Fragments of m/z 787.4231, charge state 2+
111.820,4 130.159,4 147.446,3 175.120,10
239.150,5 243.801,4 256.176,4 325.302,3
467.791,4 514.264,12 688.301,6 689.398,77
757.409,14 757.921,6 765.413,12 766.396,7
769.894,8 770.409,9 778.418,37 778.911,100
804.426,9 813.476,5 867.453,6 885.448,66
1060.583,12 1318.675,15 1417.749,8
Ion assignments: 175.120 [y1 +R], 689.398 [y7], 804.426 [y8 +D], 1060.583 [y11 +AGK], 1318.675 [y13 +EE], 256.176 [b2 +VR], 514.264 [b4 +EE], 885.448 [b8], 239.150 [b2-NH3], 778.418 [precursor-H2O^2], 778.911 [precursor-NH3^2]
Plausible peptides: {"VREEAGKDGVSLTGR": "90%"}
Modifications: none
Elemental formula: C64H112N22O24
Bond coverage: 5 of 14

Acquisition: Sample conditions: material: cells; genotype: wild type; treatment: electron donor: ethanol; dose: 20 mM; medium: sulfate basal medium with cobalt and vitamin B12; time: mid-exponential phase. Proteins were cut into peptides with trypsin. Mass spectrometer Orbitrap Exploris 480, fragmentation HCD.